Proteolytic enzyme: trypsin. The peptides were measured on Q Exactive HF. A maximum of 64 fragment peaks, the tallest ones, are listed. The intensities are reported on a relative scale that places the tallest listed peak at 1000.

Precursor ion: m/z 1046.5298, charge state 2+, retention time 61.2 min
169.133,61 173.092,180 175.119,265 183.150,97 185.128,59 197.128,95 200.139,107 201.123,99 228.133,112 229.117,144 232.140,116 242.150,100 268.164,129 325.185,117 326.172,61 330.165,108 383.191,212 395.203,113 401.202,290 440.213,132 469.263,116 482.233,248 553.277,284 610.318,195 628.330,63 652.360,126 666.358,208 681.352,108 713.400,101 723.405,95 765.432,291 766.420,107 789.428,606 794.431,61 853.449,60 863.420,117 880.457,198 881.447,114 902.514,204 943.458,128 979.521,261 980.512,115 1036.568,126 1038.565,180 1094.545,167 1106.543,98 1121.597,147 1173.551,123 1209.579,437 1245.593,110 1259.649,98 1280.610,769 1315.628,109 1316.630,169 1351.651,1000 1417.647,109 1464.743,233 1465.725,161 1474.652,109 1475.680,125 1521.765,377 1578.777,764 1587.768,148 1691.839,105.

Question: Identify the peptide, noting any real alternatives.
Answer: {"ATIDLGGLAADDVDVLASYGR": 0.99}

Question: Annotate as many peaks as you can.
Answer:
b2 173.092
y1 175.119
int(LA) 185.128
int(ID-28) 201.123
int(LGG) 228.133
int(ID) 229.117
y2 232.140
int(GLA) 242.150
b3-18 268.164
int(TID) 330.165
b4-18 383.191
y3 395.203
b4 401.202
y4 482.233
y5 553.277
b7-18 610.318
b7 628.330
y6 666.358
b8-18 723.405
y7 765.432
b9-18 794.431
y8-17 863.420
y8 880.457
y9 979.521
b11-18 980.512
y10 1094.545
y11 1209.579
y12 1280.610
y13 1351.651
y14 1464.743
y15 1521.765
y16 1578.777
y17 1691.839

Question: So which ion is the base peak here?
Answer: m/z: 1351.651 | Ion: y13 | Description: the last 13 residues (AADDVDVLASYGR), charge 1+